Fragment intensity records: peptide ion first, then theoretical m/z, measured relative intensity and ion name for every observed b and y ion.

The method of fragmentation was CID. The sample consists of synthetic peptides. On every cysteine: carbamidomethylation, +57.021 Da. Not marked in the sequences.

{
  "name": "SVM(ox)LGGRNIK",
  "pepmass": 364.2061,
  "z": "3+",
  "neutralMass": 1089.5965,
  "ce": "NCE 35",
  "mzs": [187.108,322.696,334.143,379.238,452.755,502.289],
  "intensities": [7,3,1,10,100,4],
  "ann": ["b2","y6++","b3","y7++","y8++","y9++"]
}

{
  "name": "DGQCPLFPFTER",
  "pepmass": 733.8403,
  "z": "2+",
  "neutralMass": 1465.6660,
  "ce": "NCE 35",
  "mzs": [301.114,304.162,405.209,461.145,503.771,552.278,558.198,583.787,647.816,649.330,671.282,676.327,796.399,818.350,909.483,915.403,1006.536,1062.471,1163.519,1166.566,1292.562],
  "intensities": [5,2,3,19,1,3,2,12,6,100,26,4,30,65,4,2,100,3,2,13,2],
  "ann": ["b3","y2","y3","b4","y8++","y4","b5","y9++","y10++","y5","b6","y11++","y6","b7","y7","b8","y8","b9","b10","y9","b11"]
}

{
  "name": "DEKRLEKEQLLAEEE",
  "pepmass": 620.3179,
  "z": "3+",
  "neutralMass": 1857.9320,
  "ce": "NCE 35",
  "mzs": [277.103,406.146,477.183,514.772,529.273,578.801,590.267,609.298,635.344,691.886,703.351,727.404,743.891,771.400,791.925,807.938,856.447],
  "intensities": [3,1,3,2,4,4,3,4,6,15,2,16,3,3,68,3,100],
  "ann": ["y2","y3","y4","b8++","b4","b9++","y5","y10++","b10++","b11++","y6","b12++","y12++","b6","b13++","y13++","b14++"]
}

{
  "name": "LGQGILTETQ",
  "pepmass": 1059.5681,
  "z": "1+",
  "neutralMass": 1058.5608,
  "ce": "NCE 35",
  "mzs": [356.193,377.167,469.277,478.214,582.361,591.298,683.409,704.383,761.404,812.451,889.463,913.499,946.484],
  "intensities": [3,3,20,22,48,53,33,8,23,97,27,100,7],
  "ann": ["b4","y3","b5","y4","b6","y5","b7","y6","y7","b8","y8","b9","y9"]
}

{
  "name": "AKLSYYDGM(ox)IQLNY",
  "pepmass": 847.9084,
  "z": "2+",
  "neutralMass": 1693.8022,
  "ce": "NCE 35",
  "mzs": [296.124,313.223,400.255,409.208,523.237,537.267,563.319,579.779,643.808,650.351,700.350,726.382,757.371,797.386,812.390,841.409,854.408,898.430,969.435,1045.466,1132.498,1158.550,1286.609,1295.561,1382.593,1399.693,1495.677,1513.736],
  "intensities": [21,3,11,18,1,26,26,2,12,13,35,49,74,6,9,4,2,4,22,34,34,76,80,17,12,100,11,1],
  "ann": ["y2","b3","b4","y3","b9++","y4","b5","b10++","b11++","y5","b12++","b6","b13++","y6","y13++","b7","y7","b8","y8","b9","y9","b10","b11","y10","y11","b12","y12","b13"]
}

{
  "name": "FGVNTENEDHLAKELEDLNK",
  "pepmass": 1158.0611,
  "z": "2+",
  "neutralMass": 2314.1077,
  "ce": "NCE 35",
  "mzs": [374.240,418.208,489.267,519.256,572.239,618.309,648.299,655.359,664.299,712.873,728.347,731.393,762.342,777.394,792.868,834.415,849.410,860.436,891.384,913.931,949.461,971.445,988.531,1006.411,1027.987,1056.016,1059.568,1084.527,1143.470,1172.652,1256.554,1309.711,1327.591,1424.738,1455.686,1553.781,1584.729,1667.823,1697.813,1796.866,1826.856,1897.914,1941.882],
  "intensities": [13,2,20,3,1,14,4,2,1,3,10,49,4,4,4,5,6,31,9,11,17,44,48,72,27,14,43,38,19,15,44,100,45,21,35,9,5,21,16,4,26,2,29],
  "ann": ["y3","b4","y4","b5","b10++","y5","b6","y11++","b12++","y12++","b13++","y6","b7","y13++","b14++","y14++","b15++","y7","b8","b16++","y16++","b17++","y8","b9","b18++","y18++","y9","y19++","b10","y10","b11","y11","b12","y12","b13","y13","b14","y14","b15","y15","b16","y16","b17"]
}

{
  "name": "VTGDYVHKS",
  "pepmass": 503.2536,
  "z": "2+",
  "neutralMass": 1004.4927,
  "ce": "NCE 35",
  "mzs": [201.123,234.145,235.640,317.171,371.204,373.172,374.685,403.196,450.732,453.719,470.272,536.235,633.336,635.304,748.362,772.362,805.384,900.457,906.432],
  "intensities": [26,13,2,4,18,10,1,45,35,98,10,6,21,7,6,28,100,3,22],
  "ann": ["b2","y2","y4++","y5++","y3","b4","y6++","y7++","b8++","y8++","y4","b5","y5","b6","y6","b7","y7","b8","y8"]
}

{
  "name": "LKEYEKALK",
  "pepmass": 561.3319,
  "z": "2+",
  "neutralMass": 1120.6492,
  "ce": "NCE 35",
  "mzs": [230.168,242.186,260.197,331.234,332.171,371.229,376.221,396.219,431.737,440.742,459.329,488.279,504.790,588.372,663.335,751.435,791.430,862.467,880.477,975.551,1008.572],
  "intensities": [1,19,4,7,1,14,3,1,6,3,11,6,43,7,8,30,5,24,100,29,2],
  "ann": ["y4++","b2","y2","y3","b5++","b3","y6++","b6++","b7++","y7++","y4","b8++","y8++","y5","b5","y6","b6","b7","y7","b8","y8"]
}

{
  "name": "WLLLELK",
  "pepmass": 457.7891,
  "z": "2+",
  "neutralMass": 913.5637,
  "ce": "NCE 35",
  "mzs": [147.113,260.197,300.171,389.239,413.255,502.324,526.339,615.408,655.381,728.492,768.465],
  "intensities": [2,15,36,3,7,15,1,100,7,12,1],
  "ann": ["y1","y2","b2","y3","b3","y4","b4","y5","b5","y6","b6"]
}